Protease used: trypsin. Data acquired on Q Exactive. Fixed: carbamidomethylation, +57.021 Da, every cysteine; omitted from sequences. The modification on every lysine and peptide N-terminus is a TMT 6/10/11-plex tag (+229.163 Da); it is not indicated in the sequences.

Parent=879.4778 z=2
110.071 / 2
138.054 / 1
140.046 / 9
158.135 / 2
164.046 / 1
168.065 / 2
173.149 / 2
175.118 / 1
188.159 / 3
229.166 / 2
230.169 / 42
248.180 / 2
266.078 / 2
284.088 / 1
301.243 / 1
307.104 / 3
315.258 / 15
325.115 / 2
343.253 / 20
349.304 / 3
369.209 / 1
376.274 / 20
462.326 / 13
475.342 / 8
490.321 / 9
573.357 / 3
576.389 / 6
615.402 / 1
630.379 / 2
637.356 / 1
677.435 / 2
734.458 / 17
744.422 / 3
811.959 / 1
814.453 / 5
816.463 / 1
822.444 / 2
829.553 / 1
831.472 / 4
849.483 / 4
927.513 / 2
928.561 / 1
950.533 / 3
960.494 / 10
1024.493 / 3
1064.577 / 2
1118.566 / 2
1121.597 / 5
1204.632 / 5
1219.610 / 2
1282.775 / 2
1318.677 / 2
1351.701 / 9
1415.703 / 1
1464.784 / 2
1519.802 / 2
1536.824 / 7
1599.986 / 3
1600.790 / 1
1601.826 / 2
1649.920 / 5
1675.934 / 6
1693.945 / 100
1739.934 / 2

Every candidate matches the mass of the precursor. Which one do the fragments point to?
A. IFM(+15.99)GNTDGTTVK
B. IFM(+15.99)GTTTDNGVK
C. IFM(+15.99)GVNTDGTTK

IFM(+15.99)GNTDGTTVK, listed as A. Looking at matched b and y ions, we get 14 for A, 8 for B and 7 for C.

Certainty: very high
Matched peaks: 230.17 tag ion, 315.26 a1, 343.25 b1, 376.27 y1, 462.33 a2, 475.34 y2, 490.32 b2, 573.36 b3-CH4SO, 576.39 y3, 630.38 b4-CH4SO, 637.36 b3, 677.44 y4, 734.46 y5, 744.42 b5-CH4SO, 831.47 y6-H2O, 849.48 y6, 950.53 y7, 960.49 b7-CH4SO, 1024.49 b7, 1064.58 y8, 1118.57 b9-CH4SO, 1121.60 y9, 1204.63 y10-CH4SO, 1219.61 b10-CH4SO, 1318.68 b11-CH4SO, 1351.70 y11-CH4SO, 1415.70 y11